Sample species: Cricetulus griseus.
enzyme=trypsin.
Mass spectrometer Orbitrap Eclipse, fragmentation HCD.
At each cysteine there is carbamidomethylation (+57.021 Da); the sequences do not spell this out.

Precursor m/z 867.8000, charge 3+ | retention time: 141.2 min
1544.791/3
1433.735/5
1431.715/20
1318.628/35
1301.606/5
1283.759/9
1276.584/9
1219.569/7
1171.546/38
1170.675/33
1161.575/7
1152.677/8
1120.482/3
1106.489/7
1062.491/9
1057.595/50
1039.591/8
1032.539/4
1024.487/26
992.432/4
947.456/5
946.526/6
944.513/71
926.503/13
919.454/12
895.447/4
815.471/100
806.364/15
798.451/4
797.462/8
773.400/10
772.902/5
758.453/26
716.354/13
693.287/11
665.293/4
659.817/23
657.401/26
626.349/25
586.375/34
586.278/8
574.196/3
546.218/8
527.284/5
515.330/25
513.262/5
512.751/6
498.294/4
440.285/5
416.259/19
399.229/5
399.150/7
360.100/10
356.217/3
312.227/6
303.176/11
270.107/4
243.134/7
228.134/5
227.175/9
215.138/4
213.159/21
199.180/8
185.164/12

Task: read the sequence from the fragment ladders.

The precursor m/z of 867.8000 at charge 3+ translates to a neutral mass of 2600.378 Da.

Starting from water plus a proton (19.018), the y series reads from the C-terminus:
y2 303.176: +284.158 = maybe Q + R; order not shown
y3 416.259: +113.083 = L/I
y4 515.330: +99.071 = V
y6 657.401: +142.071 = maybe A + A
y7 758.453: +101.052 = T
y8 815.471: +57.018 = G
y9 944.513: +129.042 = E
y10 1057.595: +113.082 = L/I
y11 1170.675: +113.080 = L/I
y12 1283.759: +113.084 = L/I
Subtracting the last y ion from MH+: 1317.63 = a stretch of undetermined residues

b ions read from the N-terminal end; the starting point is a proton (1.007):
b2 213.159: +212.152 = maybe L/I + V; order not shown
b3 312.227: +99.068 = V
b4 440.285: +128.058 = Q
b? 626.349: +186.064 = maybe W, or A + D, or E + G; order not shown
b? 895.447: +269.098 = a stretch of undetermined residues
b? 1024.487: +129.040 = E
b? 1171.546: +147.059 = F
b? 1318.628: +147.082 = F
b? 1431.715: +113.087 = L/I
b? 1544.791: +113.076 = L/I

That gives [gap 212.152]VQ[gap 186.064][gap 269.098]EFFLLLEGT[gap 142.071]VL[gap 284.158]; these steps do not settle the rest. Any L could be I.

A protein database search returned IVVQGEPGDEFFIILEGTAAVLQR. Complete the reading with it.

212.152 Da is IV, whose residues add up to 212.152.
186.064 Da is GE, whose residues add up to 186.064.
269.098 Da is PGD, whose residues add up to 269.101.
142.071 Da is AA, whose residues add up to 142.074.
284.158 Da is QR, whose residues add up to 284.160.
Total: 2600.385 Da calculated, 2600.378 Da from the precursor.

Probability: 99%
Interpreted peaks: 815.471 y8 | 944.513 y9 | 1057.595 y10 | 1171.546 b11 | 1318.628 b12 | 1170.675 y11 | 1024.487 b10 | 657.401 y6 | 758.453 y7 | 626.349 b6 | 515.330 y4 | 213.159 b2 | 1431.715 b13 | 416.259 y3 | 926.503 y9-H2O | 185.164 a2 | 303.176 y2 | 693.287 internal-PGDEFF | 227.175 internal-II | 1283.759 y12 | 199.180 internal-II-CO | 546.218 internal-PGDEF | 797.462 y8-H2O | 1039.591 y10-H2O | 1152.677 y11-H2O | 243.134 internal-LE | 399.150 internal-EPGD | 312.227 b3 | 228.134 internal-VQ | 399.229 y3-NH3 | 1301.606 b12-NH3 | 440.285 b4 | 270.107 internal-PGD | 215.138 internal-LE-CO | 798.451 y8-NH3 | 895.447 b9 | 356.217 internal-ILE | 1544.791 b14